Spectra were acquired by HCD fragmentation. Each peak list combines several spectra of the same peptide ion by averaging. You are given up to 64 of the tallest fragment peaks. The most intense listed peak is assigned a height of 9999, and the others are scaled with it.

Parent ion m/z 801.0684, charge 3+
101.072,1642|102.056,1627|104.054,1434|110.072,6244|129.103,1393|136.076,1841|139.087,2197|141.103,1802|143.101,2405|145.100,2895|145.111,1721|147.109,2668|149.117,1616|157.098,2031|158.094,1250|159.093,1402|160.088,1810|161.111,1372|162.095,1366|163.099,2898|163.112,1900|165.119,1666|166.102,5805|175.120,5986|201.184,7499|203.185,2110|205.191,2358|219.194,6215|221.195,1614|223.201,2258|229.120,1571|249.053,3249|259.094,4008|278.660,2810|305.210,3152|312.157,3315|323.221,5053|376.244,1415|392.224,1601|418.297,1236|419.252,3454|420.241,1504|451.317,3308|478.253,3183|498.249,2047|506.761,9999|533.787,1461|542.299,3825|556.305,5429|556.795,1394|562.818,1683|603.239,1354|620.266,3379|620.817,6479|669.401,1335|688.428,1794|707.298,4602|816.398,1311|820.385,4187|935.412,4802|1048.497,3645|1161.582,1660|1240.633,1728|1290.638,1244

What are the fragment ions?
[(175.120, "y1 +R"), (620.266, "y5"), (707.298, "y6 +S"), (820.385, "y7 +I"), (935.412, "y8 +D"), (1048.497, "y9 +I"), (1161.582, "y10 +I"), (1290.638, "y11 +E"), (419.252, "b1 +[iTRAQ8plex]-N"), (278.660, "b2 2+ +H"), (669.401, "b3 +L"), (392.224, "b4 2+ +N"), (478.253, "b6 2+ +GN[Deamidated]"), (506.761, "b7 2+ +G"), (1240.633, "b9 +VE"), (620.817, "b9 2+"), (158.094, "y1-NH3"), (603.239, "y5-NH3"), (498.249, "b7-NH3 2+"), (129.103, "internal GV-CO"), (157.098, "internal GV"), (229.120, "internal VE"), (102.056, "immonium E"), (104.054, "immonium M"), (110.072, "immonium H"), (305.210, "whole tag")]

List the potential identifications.
[iTRAQ8plex]-NHLNGN[Deamidated]GVEIIDISPMGC[Carbamidomethyl]R
Reliability: fairly high
Not ruled out: [iTRAQ8plex]-NHLN[Deamidated]GNGVEIIDISPMGC[Carbamidomethyl]R (very low)
These differ only in where the modification sits.

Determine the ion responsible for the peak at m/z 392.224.
m/z 392.224 is identified as b4 2+, representing the first 4 residues (NHLN), charge 2+.

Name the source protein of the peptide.
S-ribosylhomocysteine lyase (luxS, P45578), residues 66 to 84.

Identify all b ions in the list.
b1, b2, b3, b4, b6, b7 and b9.